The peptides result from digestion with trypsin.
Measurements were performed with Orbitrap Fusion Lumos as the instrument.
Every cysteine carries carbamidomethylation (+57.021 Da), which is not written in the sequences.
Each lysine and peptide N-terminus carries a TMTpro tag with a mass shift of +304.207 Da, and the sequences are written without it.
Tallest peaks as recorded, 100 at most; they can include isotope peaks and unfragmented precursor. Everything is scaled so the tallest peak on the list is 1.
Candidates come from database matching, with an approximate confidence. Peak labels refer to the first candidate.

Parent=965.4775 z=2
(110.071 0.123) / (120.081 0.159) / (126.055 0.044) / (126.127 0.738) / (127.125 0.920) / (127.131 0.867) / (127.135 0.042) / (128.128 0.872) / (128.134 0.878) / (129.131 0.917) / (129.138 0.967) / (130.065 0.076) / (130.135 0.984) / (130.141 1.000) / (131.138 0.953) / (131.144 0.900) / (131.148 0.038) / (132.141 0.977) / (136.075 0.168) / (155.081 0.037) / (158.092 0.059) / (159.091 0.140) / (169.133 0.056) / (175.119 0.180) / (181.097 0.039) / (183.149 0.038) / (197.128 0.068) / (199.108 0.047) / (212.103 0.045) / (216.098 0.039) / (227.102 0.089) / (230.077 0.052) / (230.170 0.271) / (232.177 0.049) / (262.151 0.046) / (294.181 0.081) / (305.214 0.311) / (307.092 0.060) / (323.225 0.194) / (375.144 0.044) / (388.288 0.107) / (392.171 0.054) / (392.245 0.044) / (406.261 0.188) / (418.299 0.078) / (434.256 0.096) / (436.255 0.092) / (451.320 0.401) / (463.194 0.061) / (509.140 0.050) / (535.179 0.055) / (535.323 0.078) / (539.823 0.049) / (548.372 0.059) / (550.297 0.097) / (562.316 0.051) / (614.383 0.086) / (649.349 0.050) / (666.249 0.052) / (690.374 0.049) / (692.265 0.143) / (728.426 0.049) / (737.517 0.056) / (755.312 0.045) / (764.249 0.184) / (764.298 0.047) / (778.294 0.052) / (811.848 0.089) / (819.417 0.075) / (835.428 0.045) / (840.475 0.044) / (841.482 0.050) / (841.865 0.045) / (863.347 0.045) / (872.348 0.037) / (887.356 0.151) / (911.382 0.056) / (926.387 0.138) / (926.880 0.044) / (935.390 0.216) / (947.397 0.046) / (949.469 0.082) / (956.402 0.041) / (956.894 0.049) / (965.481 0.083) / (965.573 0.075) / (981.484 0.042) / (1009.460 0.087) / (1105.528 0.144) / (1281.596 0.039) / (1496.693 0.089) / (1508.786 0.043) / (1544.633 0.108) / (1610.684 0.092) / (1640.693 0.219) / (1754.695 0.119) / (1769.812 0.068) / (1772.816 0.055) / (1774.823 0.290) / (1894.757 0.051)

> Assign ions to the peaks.
mz,ion
175.119,y1+
392.171,y3+
755.312,y6+
981.484,y8+
1281.596,y10+
1496.693,y12+
434.256,b1+
562.316,b2+
649.349,b3+
835.428,b4+
949.469,b5+
158.092,y1-NH3+
375.144,y3-NH3+
406.261,a1+
965.481,parent++
120.081,F immonium
159.091,W immonium
305.214,tag ion
126.127,reporter
127.125,reporter
127.131,reporter
127.135,reporter
128.128,reporter
128.134,reporter
129.131,reporter
129.138,reporter
130.135,reporter
130.141,reporter
131.138,reporter
131.144,reporter
131.148,reporter
132.141,reporter

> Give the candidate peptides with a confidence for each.
EQSWNILFSECGR
Probability correct: 99%
Next best: none

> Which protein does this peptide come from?
TBC1 domain family member 8B (Tbc1d8b, A3KGB4), residues 457 to 469.

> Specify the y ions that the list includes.
y1, y3, y6, y8, y10 and y12.